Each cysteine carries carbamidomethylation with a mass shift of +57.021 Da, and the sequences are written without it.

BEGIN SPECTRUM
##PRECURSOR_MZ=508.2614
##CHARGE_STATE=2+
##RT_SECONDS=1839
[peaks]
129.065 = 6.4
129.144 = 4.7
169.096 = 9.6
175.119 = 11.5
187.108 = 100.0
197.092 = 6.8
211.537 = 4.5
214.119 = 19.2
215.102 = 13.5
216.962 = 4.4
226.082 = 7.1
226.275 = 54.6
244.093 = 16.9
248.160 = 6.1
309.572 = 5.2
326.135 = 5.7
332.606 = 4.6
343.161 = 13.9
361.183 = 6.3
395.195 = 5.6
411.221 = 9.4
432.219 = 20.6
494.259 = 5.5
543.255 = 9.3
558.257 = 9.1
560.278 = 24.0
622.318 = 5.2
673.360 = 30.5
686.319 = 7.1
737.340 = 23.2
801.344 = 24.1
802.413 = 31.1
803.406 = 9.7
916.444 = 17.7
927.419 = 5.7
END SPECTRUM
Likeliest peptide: VNELQAADR
How sure: almost certain
Modified residues: none; Chemical formula: C41H70N14O16; Calculated mass: 1014.5094 Da; Error: -1.2 ppm; Matched intensity: 31%; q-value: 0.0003; Protein match: Light-independent protochlorophyllide reductase subunit B (chlB, P36437); Position in protein: 224-232; Observed mass: 1014.508 Da
Peak labels:
y1: 175.12
b2-NH3: 197.09
b2: 214.12
b3-NH3: 326.14
b3: 343.16
y3: 361.18
y4: 432.22
y5-NH3: 543.26
y5: 560.28
y6: 673.36
y8: 916.44

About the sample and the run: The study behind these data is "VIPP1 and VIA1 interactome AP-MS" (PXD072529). Organisms in this study: Synechocystis sp. PCC 6803 and Chlamydomonas reinhardtii. Experimental condition: extract: co-immunoprecipitation eluate, in-gel trypsin digest. Peptides were produced with trypsin as the protease. Fragmentation technique: HCD.